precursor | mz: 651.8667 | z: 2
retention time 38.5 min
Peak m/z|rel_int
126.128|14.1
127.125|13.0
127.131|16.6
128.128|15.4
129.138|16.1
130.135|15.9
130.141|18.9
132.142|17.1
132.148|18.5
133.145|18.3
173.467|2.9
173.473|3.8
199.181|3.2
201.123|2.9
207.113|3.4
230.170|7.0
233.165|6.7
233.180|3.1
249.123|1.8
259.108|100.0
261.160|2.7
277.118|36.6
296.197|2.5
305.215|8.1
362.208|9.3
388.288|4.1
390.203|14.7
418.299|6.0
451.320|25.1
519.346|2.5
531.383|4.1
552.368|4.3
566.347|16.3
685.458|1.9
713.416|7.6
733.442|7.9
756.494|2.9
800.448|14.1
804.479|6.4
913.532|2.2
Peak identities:
- y(1), 451.320
- y(2), 566.347
- y(3), 713.416
- y(4), 800.448
- y(5), 913.532
- b(2), 277.118
- b(3), 390.203
- b(2)-H2O, 259.108
- a(2), 249.123
- a(3), 362.208
- IS internal, 201.123
- FL-CO internal, 233.165
- FL internal, 261.160
- tag ion, 305.215
Proposed peptide: [Acetyl]-SFLISFDK[iTRAQ8plex] - 99%
Mods: acetylation on the N-terminus and an iTRAQ 8-plex tag on K8
Formula: C55[13C]7H95N12[15N]O17
Precursor mass error: +1.1 ppm
Share of listed intensity explained: 52%
Bond coverage: 6 of 7
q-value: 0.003
Measured neutral mass: 1301.719 Da

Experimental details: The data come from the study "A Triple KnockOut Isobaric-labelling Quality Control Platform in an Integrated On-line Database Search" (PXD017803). The sample is from Saccharomyces cerevisiae. Protease for the digest: trypsin. Ions fragmented via HCD.